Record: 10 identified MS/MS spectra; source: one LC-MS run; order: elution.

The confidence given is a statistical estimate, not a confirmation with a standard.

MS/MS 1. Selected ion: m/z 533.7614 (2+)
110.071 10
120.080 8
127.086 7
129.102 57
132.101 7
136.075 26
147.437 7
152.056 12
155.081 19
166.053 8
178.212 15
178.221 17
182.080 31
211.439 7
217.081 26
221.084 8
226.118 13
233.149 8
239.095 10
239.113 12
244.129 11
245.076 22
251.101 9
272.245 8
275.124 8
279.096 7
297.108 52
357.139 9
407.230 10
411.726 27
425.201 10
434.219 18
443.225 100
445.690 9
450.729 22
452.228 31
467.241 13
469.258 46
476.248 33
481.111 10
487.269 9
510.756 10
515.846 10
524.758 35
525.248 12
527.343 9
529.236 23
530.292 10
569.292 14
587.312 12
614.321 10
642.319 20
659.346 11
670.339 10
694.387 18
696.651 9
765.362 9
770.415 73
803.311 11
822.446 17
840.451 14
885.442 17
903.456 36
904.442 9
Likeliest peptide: DEQRLKDY
Est. probability: 0.99
Calculated mass: 1065.5091 Da
Labelled peaks: 182.080 is y1, 297.108 is y2, 425.201 is y3, 694.387 is y5, 822.446 is y6, 411.726 is y6++, 476.248 is y7++, 245.076 is b2, 529.236 is b4, 642.319 is b5, 770.415 is b6, 885.442 is b7, 443.225 is b7++, 279.096 is y2-H2O, 467.241 is y7-H2O++, 434.219 is b7-H2O++, 217.081 is a2, 614.321 is a5, 524.758 is precursor-H2O++, 525.248 is precursor-NH3++, 244.129 is internal KD, 136.075 is Imm-Y

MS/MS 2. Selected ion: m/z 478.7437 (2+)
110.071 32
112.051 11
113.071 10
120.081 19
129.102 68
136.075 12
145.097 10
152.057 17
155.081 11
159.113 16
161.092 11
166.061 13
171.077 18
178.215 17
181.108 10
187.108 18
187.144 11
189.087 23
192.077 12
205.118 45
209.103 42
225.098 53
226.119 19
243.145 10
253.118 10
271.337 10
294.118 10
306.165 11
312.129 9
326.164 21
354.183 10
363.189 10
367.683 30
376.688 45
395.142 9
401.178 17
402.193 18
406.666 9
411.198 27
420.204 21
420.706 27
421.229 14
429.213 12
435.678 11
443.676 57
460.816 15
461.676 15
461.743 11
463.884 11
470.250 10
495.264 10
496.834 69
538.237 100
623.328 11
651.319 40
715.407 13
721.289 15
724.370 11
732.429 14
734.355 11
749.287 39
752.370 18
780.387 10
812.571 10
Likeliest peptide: DERHITSV
Est. probability: 0.99
Calculated mass: 955.4723 Da
Labelled peaks: 205.118 is y2, 306.165 is y3, 421.229 is y7++, 401.178 is b3, 538.237 is b4, 651.319 is b5, 326.164 is b5++, 752.370 is b6, 376.688 is b6++, 420.204 is b7++, 187.108 is y2-H2O, 734.355 is b6-H2O, 367.683 is b6-H2O++, 411.198 is b7-H2O++, 623.328 is a5, 724.370 is a6, 110.071 is Imm-H

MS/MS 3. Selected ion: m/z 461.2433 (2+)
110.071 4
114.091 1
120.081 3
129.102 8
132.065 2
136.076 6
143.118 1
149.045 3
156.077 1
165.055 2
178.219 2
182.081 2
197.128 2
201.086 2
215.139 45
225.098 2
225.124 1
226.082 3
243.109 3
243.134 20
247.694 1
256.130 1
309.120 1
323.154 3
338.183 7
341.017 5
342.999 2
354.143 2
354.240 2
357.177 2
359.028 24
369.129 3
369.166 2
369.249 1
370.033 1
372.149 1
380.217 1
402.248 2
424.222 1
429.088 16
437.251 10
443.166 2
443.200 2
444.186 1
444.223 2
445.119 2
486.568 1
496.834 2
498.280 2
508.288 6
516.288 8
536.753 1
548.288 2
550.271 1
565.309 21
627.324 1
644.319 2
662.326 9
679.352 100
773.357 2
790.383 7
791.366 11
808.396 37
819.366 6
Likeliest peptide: LENGAVRY
Est. probability: 0.99
Calculated mass: 920.4716 Da
Labelled peaks: 182.081 is y1, 338.183 is y2, 437.251 is y3, 508.288 is y4, 565.309 is y5, 679.352 is y6, 808.396 is y7, 243.134 is b2, 357.177 is b3, 548.288 is y5-NH3, 662.326 is y6-NH3, 790.383 is y7-H2O, 791.366 is y7-NH3, 225.124 is b2-H2O, 215.139 is a2, 243.109 is internal NGA, 372.149 is internal ENGA, 136.076 is Imm-Y

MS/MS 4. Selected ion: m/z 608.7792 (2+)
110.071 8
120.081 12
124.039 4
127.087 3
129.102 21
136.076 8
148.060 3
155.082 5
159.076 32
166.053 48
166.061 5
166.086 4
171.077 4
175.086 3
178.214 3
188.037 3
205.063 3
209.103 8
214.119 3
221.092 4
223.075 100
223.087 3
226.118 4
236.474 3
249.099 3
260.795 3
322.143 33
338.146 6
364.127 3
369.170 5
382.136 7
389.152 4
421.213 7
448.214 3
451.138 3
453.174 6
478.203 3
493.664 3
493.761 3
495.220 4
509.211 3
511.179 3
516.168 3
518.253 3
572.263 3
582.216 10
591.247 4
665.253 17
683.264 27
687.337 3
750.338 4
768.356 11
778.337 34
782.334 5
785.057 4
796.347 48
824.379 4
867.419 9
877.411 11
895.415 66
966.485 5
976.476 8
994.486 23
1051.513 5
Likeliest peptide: AHEDETIVVGM(+15.99)
Est. probability: 0.99
Calculated mass: 1215.5442 Da
Labelled peaks: 166.053 is y1, 223.075 is y2, 322.143 is y3, 421.213 is y4, 209.103 is b2, 338.146 is b3, 453.174 is b4, 582.216 is b5, 683.264 is b6, 796.347 is b7, 895.415 is b8, 448.214 is b8++, 994.486 is b9, 1051.513 is b10, 159.076 is y2-CH4SO, 205.063 is y2-H2O, 665.253 is b6-H2O, 778.337 is b7-H2O, 877.411 is b8-H2O, 976.476 is b9-H2O, 768.356 is a7, 867.419 is a8, 966.485 is a9, 364.127 is internal HED-H2O, 382.136 is internal HED, 511.179 is internal HEDE, 110.071 is Imm-H

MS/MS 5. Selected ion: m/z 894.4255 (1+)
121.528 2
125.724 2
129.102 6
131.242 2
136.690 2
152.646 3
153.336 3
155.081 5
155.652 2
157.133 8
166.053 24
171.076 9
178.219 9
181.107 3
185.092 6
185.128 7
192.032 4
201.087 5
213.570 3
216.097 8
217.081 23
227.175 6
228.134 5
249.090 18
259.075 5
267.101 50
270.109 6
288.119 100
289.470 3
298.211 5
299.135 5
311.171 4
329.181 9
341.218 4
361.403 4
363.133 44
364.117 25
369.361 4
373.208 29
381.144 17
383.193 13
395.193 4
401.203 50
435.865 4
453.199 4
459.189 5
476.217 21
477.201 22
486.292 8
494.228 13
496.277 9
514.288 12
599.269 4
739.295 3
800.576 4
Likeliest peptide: SEAILNTM(+15.99)
Est. probability: 0.99
Calculated mass: 893.4164 Da
Labelled peaks: 166.053 is y1, 267.101 is y2, 381.144 is y3, 494.228 is y4, 217.081 is b2, 288.119 is b3, 401.203 is b4, 514.288 is b5, 249.090 is y2-H2O, 363.133 is y3-H2O, 476.217 is y4-H2O, 477.201 is y4-NH3, 383.193 is b4-H2O, 496.277 is b5-H2O, 373.208 is a4, 486.292 is a5, 157.133 is internal AI-CO, 185.128 is internal AI, 201.087 is internal EA, 216.097 is internal NT, 227.175 is internal IL, 228.134 is internal LN, 298.211 is internal AIL, 311.171 is internal LNT-H2O, 329.181 is internal LNT, 341.218 is internal ILN

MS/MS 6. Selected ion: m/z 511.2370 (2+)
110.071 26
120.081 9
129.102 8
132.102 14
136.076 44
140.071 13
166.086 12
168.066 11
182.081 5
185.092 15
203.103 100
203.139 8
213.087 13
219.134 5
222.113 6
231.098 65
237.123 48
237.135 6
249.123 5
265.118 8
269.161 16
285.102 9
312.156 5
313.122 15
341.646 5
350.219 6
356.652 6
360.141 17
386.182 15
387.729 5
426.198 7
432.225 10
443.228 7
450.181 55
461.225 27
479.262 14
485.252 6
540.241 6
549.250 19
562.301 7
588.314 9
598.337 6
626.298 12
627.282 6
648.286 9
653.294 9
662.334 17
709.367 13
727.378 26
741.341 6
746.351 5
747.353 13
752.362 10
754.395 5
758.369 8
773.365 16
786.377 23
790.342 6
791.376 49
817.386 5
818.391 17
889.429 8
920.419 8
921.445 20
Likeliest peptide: TEELVHM(+15.99)F
Est. probability: 0.99
Calculated mass: 1020.4586 Da
Labelled peaks: 166.086 is y1, 313.122 is y2, 450.181 is y3, 549.250 is y4, 662.334 is y5, 791.376 is y6, 920.419 is y7, 231.098 is b2, 360.141 is b3, 249.123 is y2-CH4SO, 386.182 is y3-CH4SO, 485.252 is y4-CH4SO, 598.337 is y5-CH4SO, 727.378 is y6-CH4SO, 773.365 is y6-H2O, 213.087 is b2-H2O, 203.103 is a2, 237.135 is internal VH, 285.102 is internal HM(+15.99), 350.219 is internal LVH, 479.262 is internal ELVH, 110.071 is Imm-H, 120.081 is Imm-F

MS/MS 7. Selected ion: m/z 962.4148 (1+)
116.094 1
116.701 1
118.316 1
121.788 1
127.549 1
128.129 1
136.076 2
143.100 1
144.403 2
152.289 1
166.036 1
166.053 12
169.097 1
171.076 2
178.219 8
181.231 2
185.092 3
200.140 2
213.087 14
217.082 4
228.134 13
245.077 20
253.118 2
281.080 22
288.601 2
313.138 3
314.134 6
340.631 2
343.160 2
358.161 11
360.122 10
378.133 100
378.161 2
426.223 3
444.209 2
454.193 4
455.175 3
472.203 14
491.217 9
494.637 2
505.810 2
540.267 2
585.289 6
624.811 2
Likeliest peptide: DEINLPDM(+15.99)
Est. probability: 0.99
Calculated mass: 961.4063 Da
Labelled peaks: 166.053 is y1, 281.080 is y2, 378.133 is y3, 491.217 is y4, 245.077 is b2, 358.161 is b3, 472.203 is b4, 585.289 is b5, 314.134 is y3-CH4SO, 360.122 is y3-H2O, 454.193 is b4-H2O, 455.175 is b4-NH3, 217.082 is a2, 444.209 is a4, 185.092 is internal PD-CO, 200.140 is internal IN-CO, 213.087 is internal PD, 228.134 is internal IN

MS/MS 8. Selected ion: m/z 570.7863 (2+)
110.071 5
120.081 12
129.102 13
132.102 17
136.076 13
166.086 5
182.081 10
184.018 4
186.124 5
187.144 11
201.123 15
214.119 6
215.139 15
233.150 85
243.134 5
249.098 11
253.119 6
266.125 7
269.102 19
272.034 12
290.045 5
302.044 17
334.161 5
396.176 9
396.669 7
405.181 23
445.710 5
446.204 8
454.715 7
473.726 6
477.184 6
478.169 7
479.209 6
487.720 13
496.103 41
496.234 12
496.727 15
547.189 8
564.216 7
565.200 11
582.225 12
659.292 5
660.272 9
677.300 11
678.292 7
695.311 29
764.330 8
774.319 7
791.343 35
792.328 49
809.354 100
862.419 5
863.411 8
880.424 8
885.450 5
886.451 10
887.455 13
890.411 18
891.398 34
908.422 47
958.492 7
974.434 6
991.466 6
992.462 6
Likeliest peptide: QHNDSLNVTL
Est. probability: 0.99
Calculated mass: 1139.5571 Da
Labelled peaks: 132.102 is y1, 233.150 is y2, 266.125 is b2, 582.225 is b5, 695.311 is b6, 809.354 is b7, 405.181 is b7++, 908.422 is b8, 454.715 is b8++, 215.139 is y2-H2O, 249.098 is b2-NH3, 477.184 is b4-H2O, 478.169 is b4-NH3, 564.216 is b5-H2O, 565.200 is b5-NH3, 677.300 is b6-H2O, 791.343 is b7-H2O, 792.328 is b7-NH3, 396.176 is b7-H2O++, 396.669 is b7-NH3++, 890.411 is b8-H2O, 891.398 is b8-NH3, 445.710 is b8-H2O++, 446.204 is b8-NH3++, 991.466 is b9-H2O, 496.234 is b9-H2O++, 496.727 is b9-NH3++, 880.424 is a8, 186.124 is internal NV-CO, 201.123 is internal SL, 214.119 is internal NV, 110.071 is Imm-H, 992.462 is b9-H2O 13C

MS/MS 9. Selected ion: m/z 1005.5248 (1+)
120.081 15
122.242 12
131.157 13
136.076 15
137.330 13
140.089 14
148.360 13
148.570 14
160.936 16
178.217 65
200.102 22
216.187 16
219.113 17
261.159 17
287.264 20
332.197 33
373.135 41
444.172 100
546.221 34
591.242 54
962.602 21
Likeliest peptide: DEQAFLVAL
Est. probability: 0.90
Calculated mass: 1004.5179 Da
Labelled peaks: 373.135 is b3, 444.172 is b4, 591.242 is b5, 332.197 is internal AFL, 120.081 is Imm-F

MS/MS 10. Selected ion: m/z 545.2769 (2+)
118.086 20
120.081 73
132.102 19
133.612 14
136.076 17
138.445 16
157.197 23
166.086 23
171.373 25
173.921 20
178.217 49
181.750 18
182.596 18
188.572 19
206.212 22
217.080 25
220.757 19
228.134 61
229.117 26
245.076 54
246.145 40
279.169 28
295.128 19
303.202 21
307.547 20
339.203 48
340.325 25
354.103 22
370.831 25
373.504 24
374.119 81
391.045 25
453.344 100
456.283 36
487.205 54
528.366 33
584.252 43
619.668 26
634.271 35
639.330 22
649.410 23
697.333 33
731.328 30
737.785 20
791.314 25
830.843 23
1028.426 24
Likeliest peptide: DEELFPLQV
Est. probability: 0.99
Calculated mass: 1088.5390 Da
Labelled peaks: 118.086 is y1, 246.145 is y2, 456.283 is y4, 245.076 is b2, 374.119 is b3, 487.205 is b4, 634.271 is b5, 731.328 is b6, 228.134 is y2-H2O, 229.117 is y2-NH3, 217.080 is a2, 339.203 is internal PLQ, 120.081 is Imm-F

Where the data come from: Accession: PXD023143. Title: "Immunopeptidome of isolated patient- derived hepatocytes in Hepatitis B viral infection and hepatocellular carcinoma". The origin of the sample is Homo sapiens. Conditions of this sample: extract: HLA-I bound peptides (immunoprecipitation). The spectra come from peptides that were not subjected to protease digestion. Spectra from Orbitrap Fusion Lumos, fragmentation method HCD.